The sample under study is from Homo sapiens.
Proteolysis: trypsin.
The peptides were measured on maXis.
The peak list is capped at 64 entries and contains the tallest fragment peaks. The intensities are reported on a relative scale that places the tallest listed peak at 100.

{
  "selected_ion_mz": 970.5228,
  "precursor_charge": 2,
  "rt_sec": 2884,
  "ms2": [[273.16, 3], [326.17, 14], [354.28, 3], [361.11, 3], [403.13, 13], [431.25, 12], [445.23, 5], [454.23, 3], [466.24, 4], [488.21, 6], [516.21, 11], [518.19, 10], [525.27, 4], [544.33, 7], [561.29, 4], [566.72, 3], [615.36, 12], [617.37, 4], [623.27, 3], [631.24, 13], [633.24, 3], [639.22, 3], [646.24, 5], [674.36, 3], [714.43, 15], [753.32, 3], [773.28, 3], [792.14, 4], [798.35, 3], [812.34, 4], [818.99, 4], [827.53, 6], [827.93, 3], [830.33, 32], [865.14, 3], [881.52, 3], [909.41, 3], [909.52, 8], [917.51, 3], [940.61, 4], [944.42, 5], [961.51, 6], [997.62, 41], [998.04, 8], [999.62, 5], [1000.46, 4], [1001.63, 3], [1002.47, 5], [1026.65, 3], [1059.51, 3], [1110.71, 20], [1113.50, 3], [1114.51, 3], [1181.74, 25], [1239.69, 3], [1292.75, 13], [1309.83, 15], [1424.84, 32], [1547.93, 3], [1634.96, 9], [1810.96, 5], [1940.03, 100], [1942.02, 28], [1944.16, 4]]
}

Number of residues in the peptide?
18 residues.

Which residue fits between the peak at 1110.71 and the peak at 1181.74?
The gap is 71.03, which matches alanine (A), residue mass 71.04.

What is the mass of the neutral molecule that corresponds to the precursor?
1939.031 Da = 2 × (m/z − 1.00728).

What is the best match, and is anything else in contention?
MACPLDQAIGLLVAIFHK (90%)

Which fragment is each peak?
{"997.62": "y(9)", "1424.84": "y(13)", "1181.74": "y(11)", "1110.71": "y(10)", "1309.83": "y(12)", "714.43": "y(6)", "326.17": "PLD internal", "615.36": "y(5)", "1634.96": "y(15)", "544.33": "y(4)", "961.51": "precursor-H2O^2", "827.53": "y(7)", "525.27": "PLDQA internal", "1000.46": "b(10)", "812.34": "b(8)-H2O", "940.61": "y(8)", "454.23": "PLDQ internal"}

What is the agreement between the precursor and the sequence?
The calculated m/z equals 970.5284; accordingly, the error equals -5.8 ppm.